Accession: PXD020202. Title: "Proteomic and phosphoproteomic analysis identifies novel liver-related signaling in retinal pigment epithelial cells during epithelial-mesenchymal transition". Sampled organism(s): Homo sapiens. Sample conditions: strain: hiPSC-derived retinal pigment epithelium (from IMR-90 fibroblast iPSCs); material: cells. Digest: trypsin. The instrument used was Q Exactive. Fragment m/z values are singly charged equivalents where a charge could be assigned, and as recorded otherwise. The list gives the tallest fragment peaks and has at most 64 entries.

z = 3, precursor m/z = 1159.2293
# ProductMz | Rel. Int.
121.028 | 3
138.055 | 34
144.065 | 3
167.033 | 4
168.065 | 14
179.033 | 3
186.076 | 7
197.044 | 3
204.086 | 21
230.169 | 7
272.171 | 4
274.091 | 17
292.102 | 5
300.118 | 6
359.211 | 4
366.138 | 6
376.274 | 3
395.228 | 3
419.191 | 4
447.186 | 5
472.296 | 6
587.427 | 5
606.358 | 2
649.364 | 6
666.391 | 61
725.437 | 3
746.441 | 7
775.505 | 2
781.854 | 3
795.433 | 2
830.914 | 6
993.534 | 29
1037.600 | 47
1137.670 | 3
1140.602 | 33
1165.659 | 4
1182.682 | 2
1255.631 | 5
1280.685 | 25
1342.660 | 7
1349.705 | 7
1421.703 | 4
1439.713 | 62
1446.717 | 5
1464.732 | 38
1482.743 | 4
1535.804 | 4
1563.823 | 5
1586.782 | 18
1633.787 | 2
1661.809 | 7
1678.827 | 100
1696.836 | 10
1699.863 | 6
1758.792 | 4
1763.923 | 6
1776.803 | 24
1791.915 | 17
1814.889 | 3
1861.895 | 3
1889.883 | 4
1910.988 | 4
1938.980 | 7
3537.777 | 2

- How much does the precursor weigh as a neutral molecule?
  3474.666 Da, the result of (m/z minus 1.00728) times 3.

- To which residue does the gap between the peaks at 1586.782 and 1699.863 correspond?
  The step is 113.081; leucine or isoleucine (L/I) has residue mass 113.084 and matches it.

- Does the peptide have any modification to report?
  Yes; a TMT 6/10/11-plex tag on the N-terminus, a TMT 6/10/11-plex tag on K1 and phosphorylation on S8.

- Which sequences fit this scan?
  (tmt)-K(tmt)TSFDQDS(ph)DVDIFPSDFPTEPPSLPR
P(correct): 99%
Could also be: none

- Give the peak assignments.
  y2 at 272.17, y6 at 666.39, y7 at 795.43, y9 at 993.53, y10 at 1140.60, y11 at 1255.63, y12 at 1342.66, y13 at 1439.71, y14 at 1586.78, y15 at 1699.86, y16 at 1814.89, b1 at 587.43, b3 at 775.51, b5 at 1037.60, b6 at 1165.66, b7 at 1280.69, b9 2+ at 781.85, b11 at 1776.80, b12 at 1889.88, y6-NH3 at 649.36, y13-H2O at 1421.70, b8-H3PO4 at 1349.71, b9-H3PO4 at 1464.73, b11-H3PO4 at 1678.83, b11-H2O at 1758.79, b12-H3PO4 at 1791.92, b13-H3PO4 at 1938.98, a6 at 1137.67, a12 at 1861.90, int(PSD) at 300.12, int(PPSL) at 395.23, int(FPSD) at 447.19, whole tag at 230.17

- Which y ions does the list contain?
  y2, y6, y7, y9, y10, y11, y12, y13, y14, y15 and y16.